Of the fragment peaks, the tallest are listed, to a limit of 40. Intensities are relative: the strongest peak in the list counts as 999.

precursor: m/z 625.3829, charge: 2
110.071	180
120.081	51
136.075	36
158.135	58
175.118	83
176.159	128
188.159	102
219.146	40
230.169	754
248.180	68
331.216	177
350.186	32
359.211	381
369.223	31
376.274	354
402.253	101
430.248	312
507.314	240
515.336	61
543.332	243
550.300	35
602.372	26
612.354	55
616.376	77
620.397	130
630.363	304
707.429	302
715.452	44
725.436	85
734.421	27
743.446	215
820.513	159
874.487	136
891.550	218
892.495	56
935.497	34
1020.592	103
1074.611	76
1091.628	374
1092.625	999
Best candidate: [TMT6plex]-EALSLMK[TMT6plex]
Confidence in the match: 99%
Other possibilities: none
PTMs: a TMT 6/10/11-plex tag on the N-terminus and a TMT 6/10/11-plex tag on K7
Formula: C50[13C]8H102N10[15N]2O15S
Monoisotopic mass: 1248.7517 Da
Bonds covered: 6 of 6
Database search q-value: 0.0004
From protein: VPS37 C-terminal domain-containing protein (NEMVEDRAFT_v1g233669, A7SWG3)
Taxon: Nematostella vectensis
Observed mass: 1248.751 Da
Residues whose order the peaks leave open: none
Peak assignments:
230.169: tag ion
359.211: b1
376.274: y1
430.248: b2
630.363: b4
707.429: y4
543.332: b3
507.314: y2
891.550: y6
743.446: b5
331.216: a1
820.513: y5
874.487: b6
620.397: y3
402.253: a2
725.436: b5-18
616.376: parent-18^2
515.336: a3
612.354: b4-18
715.452: a5
602.372: a4

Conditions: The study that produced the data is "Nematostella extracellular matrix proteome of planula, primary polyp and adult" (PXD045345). Material from Nematostella vectensis was analysed. The sample: material: decellularized mesoglea (extracellular matrix). Digestion: trypsin. The mass spectrometer was Q Exactive.